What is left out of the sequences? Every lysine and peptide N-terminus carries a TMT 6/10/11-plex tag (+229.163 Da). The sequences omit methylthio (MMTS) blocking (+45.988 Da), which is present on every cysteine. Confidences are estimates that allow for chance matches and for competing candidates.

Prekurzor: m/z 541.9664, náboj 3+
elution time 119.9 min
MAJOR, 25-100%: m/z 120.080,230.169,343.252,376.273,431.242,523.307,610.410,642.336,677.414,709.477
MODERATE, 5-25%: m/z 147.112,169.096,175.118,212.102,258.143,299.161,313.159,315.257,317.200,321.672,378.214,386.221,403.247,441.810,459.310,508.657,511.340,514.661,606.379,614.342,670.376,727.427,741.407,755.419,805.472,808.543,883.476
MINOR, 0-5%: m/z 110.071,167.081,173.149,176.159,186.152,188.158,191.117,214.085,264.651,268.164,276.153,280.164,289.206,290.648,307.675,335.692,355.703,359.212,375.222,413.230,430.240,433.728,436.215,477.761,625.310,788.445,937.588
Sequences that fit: {"SNPNIQAFM(ox)K": "secure, 99%"}
Modifications: oxidation on M9
Monoisotopic mass: 1622.8856 Da
Precursor error: -5.1 ppm
Explained intensity: 63%
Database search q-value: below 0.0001
Precursor neutral mass: 1622.877 Da
Residues whose order the peaks leave open: P3-N4
Fragment matches: {"imm F": 120.080, "internal NP": 212.102, "whole tag": 230.169, "a1+": 289.206, "b1+": 317.200, "y3++": 335.692, "y1+": 376.273, "a2+": 403.247, "b2-H2O+": 413.230, "b2+": 431.242, "y2-CH4SO+": 459.310, "y2+": 523.307, "y3-CH4SO+": 606.379, "a4+": 614.342, "b4-NH3+": 625.310, "b4+": 642.336, "y3+": 670.376, "y4-CH4SO+": 677.414, "a5+": 727.427, "y4+": 741.407, "b5+": 755.419, "y5-CH4SO+": 805.472, "b6+": 883.476}

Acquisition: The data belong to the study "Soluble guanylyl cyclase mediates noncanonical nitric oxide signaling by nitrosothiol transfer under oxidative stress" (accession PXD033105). Organisms in this study: Mus musculus and Rattus norvegicus. The protease here was trypsin. The instrument was Q Exactive HF.